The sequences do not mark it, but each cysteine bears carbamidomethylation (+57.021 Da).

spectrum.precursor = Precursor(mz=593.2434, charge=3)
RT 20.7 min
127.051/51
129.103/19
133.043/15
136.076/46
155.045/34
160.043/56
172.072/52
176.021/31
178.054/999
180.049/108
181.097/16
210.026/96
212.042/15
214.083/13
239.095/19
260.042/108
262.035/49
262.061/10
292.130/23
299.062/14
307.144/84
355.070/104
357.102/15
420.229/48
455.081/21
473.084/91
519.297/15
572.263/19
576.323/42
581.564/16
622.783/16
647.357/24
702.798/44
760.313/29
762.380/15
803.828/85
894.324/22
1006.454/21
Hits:
* GNSDCTHDEDAGVICK, probability 99%
Modifications: only the fixed ones | Calculated mass: 1776.7043 Da | Precursor mass error: +2.3 ppm | Share of listed intensity explained: 23% | Bond coverage: 12 of 15 | Cleavage: one end was not made by the enzyme
Fragment matches:
m/z 307.144: y2
m/z 420.229: y3
m/z 519.297: y4
m/z 576.323: y5
m/z 647.357: y6
m/z 762.380: y7
m/z 1006.454: y9
m/z 572.263: y10^2
m/z 622.783: y11^2
m/z 702.798: y12^2
m/z 760.313: y13^2
m/z 803.828: y14^2
m/z 172.072: b2
m/z 129.103: y1-H2O
m/z 155.045: b2-NH3
m/z 357.102: b4-NH3
m/z 133.043: Imm-C(cam)

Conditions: organism=Homo sapiens. Proteins reduced with DTT, alkylated with iodoacetamide, trypsin digested in solution or in gel; C18 desalting; reverse-phase nanoLC on a Reprosil capillary; Q Exactive Plus or HF, positive mode, top 10 or top 18 HCD; MaxQuant or Andromeda search with lysine oxidation as a variable modification. Protease used: trypsin. The fragmentation method was HCD.